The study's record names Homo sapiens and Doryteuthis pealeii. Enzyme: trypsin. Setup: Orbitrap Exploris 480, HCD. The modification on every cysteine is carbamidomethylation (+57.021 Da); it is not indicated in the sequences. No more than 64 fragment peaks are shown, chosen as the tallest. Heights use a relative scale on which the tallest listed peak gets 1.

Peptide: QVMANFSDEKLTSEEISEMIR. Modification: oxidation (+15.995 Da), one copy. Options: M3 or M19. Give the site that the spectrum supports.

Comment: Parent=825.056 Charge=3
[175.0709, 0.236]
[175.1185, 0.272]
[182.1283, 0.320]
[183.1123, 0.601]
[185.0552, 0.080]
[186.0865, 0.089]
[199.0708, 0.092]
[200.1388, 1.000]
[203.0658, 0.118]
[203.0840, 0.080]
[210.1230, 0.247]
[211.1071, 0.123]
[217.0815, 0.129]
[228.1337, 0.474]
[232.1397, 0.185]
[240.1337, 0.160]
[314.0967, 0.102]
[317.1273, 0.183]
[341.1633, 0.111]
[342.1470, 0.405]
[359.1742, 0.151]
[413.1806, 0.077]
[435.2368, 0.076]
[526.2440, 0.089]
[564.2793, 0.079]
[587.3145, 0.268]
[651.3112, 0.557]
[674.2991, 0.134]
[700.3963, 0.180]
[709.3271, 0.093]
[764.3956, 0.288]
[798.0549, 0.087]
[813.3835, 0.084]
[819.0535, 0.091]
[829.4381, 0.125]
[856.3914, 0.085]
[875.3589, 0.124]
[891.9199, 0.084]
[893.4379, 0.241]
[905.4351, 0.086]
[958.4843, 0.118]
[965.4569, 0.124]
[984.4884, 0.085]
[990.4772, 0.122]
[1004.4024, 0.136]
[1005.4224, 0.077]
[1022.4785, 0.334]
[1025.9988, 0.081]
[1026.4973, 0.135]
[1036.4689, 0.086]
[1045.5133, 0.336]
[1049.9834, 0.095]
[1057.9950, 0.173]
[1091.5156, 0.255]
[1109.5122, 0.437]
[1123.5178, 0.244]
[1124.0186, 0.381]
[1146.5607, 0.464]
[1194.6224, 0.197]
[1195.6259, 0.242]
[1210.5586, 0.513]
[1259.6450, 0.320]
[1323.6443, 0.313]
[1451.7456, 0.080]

The site that agrees with y5 at 651.3112, y9 at 1109.5122 and y10 at 1210.5586 is M19 and not M3. It sits on M19: QVMANFSDEKLTSEEISEM[Oxidation]IR.

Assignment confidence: 99%
Peak identities: y1 175.1185, y3 435.2368, y4 564.2793, y5 651.3112, y6 764.3956, y7 893.4379, y8 1022.4785, y9 1109.5122, y10 1210.5586, y11 1323.6443, y12 1451.7456, y15^2+ 891.9199, y16^2+ 965.4569, y18^2+ 1057.9950, y19^2+ 1123.5178, b2 228.1337, b3 359.1742, y5-64 587.3145, y6-64 700.3963, y7-64 829.4381, y8-64 958.4843, y9-64 1045.5133, y10-64 1146.5607, y11-64 1259.6450, y18-64^2+ 1025.9988, y19-64^2+ 1091.5156, b2-18 210.1230, b2-17 211.1071, b3-18 341.1633, b3-17 342.1470, b4-17 413.1806, b5-18 526.2440, b6-17 674.2991, b9-18 1004.4024, a2 200.1388, precursor-18^3+ 819.0535, int. SD-28 175.0709, int. SD-18 185.0552, int. AN 186.0865, int. SE-18 199.0708, int. SD 203.0658, int. MA 203.0840, int. SE 217.0815, int. MAN 317.1273, y18-64^2+ isotope 1026.4973, y19^2+ isotope 1124.0186